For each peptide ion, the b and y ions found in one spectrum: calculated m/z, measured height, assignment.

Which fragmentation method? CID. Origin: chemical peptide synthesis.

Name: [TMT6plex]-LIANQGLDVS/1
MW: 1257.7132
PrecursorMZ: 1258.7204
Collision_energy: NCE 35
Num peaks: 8
456.338 32 b2
527.375 26 b3
641.418 32 b4
769.477 47 b5
826.498 32 b6
939.582 32 b7
1054.609 100 b8
1153.678 42 b9

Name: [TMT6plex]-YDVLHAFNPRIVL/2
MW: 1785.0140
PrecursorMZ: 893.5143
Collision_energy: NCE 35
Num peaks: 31
344.254 1 y3
393.234 10 b1
464.758 5 b6++
465.282 2 y8++
500.355 2 y4
508.260 100 b2
533.811 2 y9++
538.292 2 b7++
595.314 13 b8++
597.408 31 y5
607.329 47 b3
643.840 4 b9++
697.401 5 y12++
711.451 21 y6
720.413 60 b4
721.891 45 b10++
778.433 32 b11++
827.967 58 b12++
857.472 38 b5
858.520 41 y7
928.509 26 b6
929.557 60 y8
1066.616 80 y9
1075.577 20 b7
1179.700 42 y10
1189.620 41 b8
1278.768 62 y11
1286.673 2 b9
1393.795 20 y12
1442.774 2 b10
1555.858 1 b11

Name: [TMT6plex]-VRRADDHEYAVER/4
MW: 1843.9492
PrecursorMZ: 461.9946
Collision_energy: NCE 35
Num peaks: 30
175.119 8 y1
237.637 3 y4++
276.506 17 b5+++
304.162 17 y2
314.849 52 b6+++
319.169 3 y5++
321.224 3 b3++
356.743 3 b4++
360.535 21 b7+++
383.690 5 y6++
403.230 62 y3
414.256 64 b5++
452.220 100 y7++
454.213 5 y11+++
471.770 82 b6++
474.267 36 y4
481.583 12 b10+++
485.340 2 b2
509.733 33 y8++
514.606 5 b11+++
540.299 36 b7++
557.620 9 b12+++
602.765 2 y10++
604.820 14 b8++
637.330 42 y5
686.352 2 b9++
721.871 3 b10++
766.373 12 y6
771.405 3 b11++
903.432 15 y7

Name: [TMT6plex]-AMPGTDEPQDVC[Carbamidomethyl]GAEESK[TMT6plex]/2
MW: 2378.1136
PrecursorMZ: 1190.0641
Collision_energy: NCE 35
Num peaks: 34
376.276 5 y1
432.248 37 b2
463.308 18 y2
529.301 1 b3
586.322 4 b4
592.350 16 y3
687.370 6 b5
721.393 13 y4
724.848 6 y11++
792.430 7 y5
802.397 100 b6
849.452 25 y6
931.439 50 b7
974.444 40 y16++
1009.482 41 y7
1028.492 1 b8
1039.964 16 y17++
1108.551 94 y8
1156.551 6 b9
1223.578 16 y9
1271.578 65 b10
1351.636 3 y10
1370.646 15 b11
1448.689 78 y11
1530.677 6 b12
1577.731 50 y12
1587.698 2 b13
1658.735 5 b14
1692.758 7 y13
1787.778 6 b15
1793.806 3 y14
1850.828 3 y15
1916.820 6 b16
1947.880 33 y16

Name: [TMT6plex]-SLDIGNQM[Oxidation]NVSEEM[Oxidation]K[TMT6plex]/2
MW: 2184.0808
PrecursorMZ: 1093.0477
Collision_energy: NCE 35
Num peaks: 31
317.202 2 b1
376.276 7 y1
430.286 7 b2
523.311 7 y2
545.313 100 b3
652.354 10 y3
658.397 23 b4
715.419 7 b5
781.396 5 y4
820.895 1 y12++
829.462 15 b6
868.428 26 y5
878.408 1 y13++
934.950 3 y14++
957.520 22 b7
967.497 7 y6
1081.540 9 y7
1104.556 4 b8
1218.599 7 b9
1228.575 8 y8
1317.667 20 b10
1356.634 5 y9
1404.699 4 b11
1470.677 7 y10
1527.698 15 y11
1533.742 9 b12
1640.782 35 y12
1662.784 9 b13
1755.809 5 y13
1809.820 3 b14
1868.893 1 y14

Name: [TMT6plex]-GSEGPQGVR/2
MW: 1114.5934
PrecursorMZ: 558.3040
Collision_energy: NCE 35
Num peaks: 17
175.119 17 y1
230.137 11 y4++
274.187 1 y2
287.192 8 b1
331.209 7 y3
374.224 13 b2
415.212 1 y8++
459.267 5 y4
503.266 89 b3
560.288 6 b4
613.342 100 y6
657.341 4 b5
742.384 9 y7
785.399 36 b6
829.416 10 y8
842.421 40 b7
941.489 40 b8

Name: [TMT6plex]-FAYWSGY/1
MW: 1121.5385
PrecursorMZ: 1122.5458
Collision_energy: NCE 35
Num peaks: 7
377.239 21 b1
448.276 47 b2
512.214 2 y4
611.339 100 b3
797.418 78 b4
884.450 76 b5
941.472 53 b6

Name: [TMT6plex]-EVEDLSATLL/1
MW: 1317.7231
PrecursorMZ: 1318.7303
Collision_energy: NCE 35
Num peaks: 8
458.281 7 b2
587.324 15 b3
702.351 84 b4
815.435 44 b5
902.467 44 b6
973.504 64 b7
1074.552 100 b8
1187.636 83 b9

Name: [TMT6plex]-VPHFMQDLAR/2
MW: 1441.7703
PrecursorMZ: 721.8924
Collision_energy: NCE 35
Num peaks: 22
301.666 16 y5++
329.239 33 b1
359.240 12 y3
474.267 1 y4
485.263 1 b6++
509.250 4 y8++
542.776 10 b7++
557.777 11 y9++
563.350 3 b3
599.318 4 b8++
602.326 2 y5
634.837 4 b9++
710.419 3 b4
733.366 5 y6
841.459 2 b5
880.435 10 y7
969.518 1 b6
1017.493 3 y8
1084.545 14 b7
1114.546 100 y9
1197.629 1 b8
1268.666 4 b9

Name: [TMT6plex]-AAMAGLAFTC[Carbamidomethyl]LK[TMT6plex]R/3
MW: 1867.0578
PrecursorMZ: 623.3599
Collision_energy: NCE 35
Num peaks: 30
175.119 3 y1
266.692 2 y2++
301.207 12 b1
323.234 3 y3++
372.244 18 b2
403.249 7 y4++
453.773 6 y5++
503.285 20 b3
527.307 14 y6++
532.377 12 y2
562.826 13 y7++
574.322 27 b4
631.344 44 b5
645.461 4 y3
647.879 29 y9++
683.397 37 y10++
744.428 38 b6
748.918 47 y11++
784.436 75 y12++
805.492 10 y4
815.465 47 b7
847.480 100 b12++
906.539 13 y5
962.533 9 b8
1053.608 9 y6
1063.581 5 b9
1124.645 9 y7
1294.750 2 y9
1336.695 2 b11
1365.787 4 y10

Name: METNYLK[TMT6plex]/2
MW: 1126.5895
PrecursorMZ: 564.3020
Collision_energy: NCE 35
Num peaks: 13
261.090 9 b2
362.138 7 b3
376.276 93 y1
383.737 4 y4++
434.260 20 y5++
476.181 17 b4
489.360 100 y2
498.782 15 y6++
639.244 39 b5
652.423 35 y3
752.328 91 b6
766.466 15 y4
867.514 17 y5

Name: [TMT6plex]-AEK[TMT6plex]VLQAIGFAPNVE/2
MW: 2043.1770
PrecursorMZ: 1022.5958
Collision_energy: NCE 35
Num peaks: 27
430.250 2 b2
458.225 35 y4
529.262 13 y5
599.882 24 b7++
656.424 28 b8++
676.330 2 y6
684.934 61 b9++
733.352 4 y7
758.469 54 b10++
787.508 5 b3
793.987 100 b11++
842.514 3 b12++
846.436 5 y8
886.576 11 b4
899.535 22 b13++
917.473 3 y9
949.069 45 b14++
999.660 11 b5
1045.531 1 y10
1127.719 20 b6
1158.615 1 y11
1198.756 26 b7
1311.840 58 b8
1368.861 15 b9
1515.930 33 b10
1586.967 74 b11
1614.942 1 y13

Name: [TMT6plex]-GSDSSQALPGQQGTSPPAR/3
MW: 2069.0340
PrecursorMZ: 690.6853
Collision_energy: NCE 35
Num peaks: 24
314.674 4 y6++
343.209 1 y3
374.224 1 b2
407.214 1 y8++
440.262 77 y4
471.244 3 y9++
489.251 7 b3
499.754 2 y10++
527.294 16 y5
548.281 100 y11++
576.283 9 b4
604.823 12 y12++
628.341 6 y6
640.341 7 y13++
663.315 8 b5
791.373 8 b6
813.421 5 y8
862.410 36 b7
941.480 2 y9
975.494 98 b8
998.501 2 y10
1095.554 52 y11
1208.638 1 y12
1257.627 2 b11

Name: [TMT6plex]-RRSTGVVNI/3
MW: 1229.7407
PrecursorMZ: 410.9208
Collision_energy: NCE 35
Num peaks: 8
132.102 4 y1
246.145 4 y2
345.213 1 y3
394.240 1 b5++
444.282 12 y4
493.309 55 b7++
542.372 8 b2
550.330 100 b8++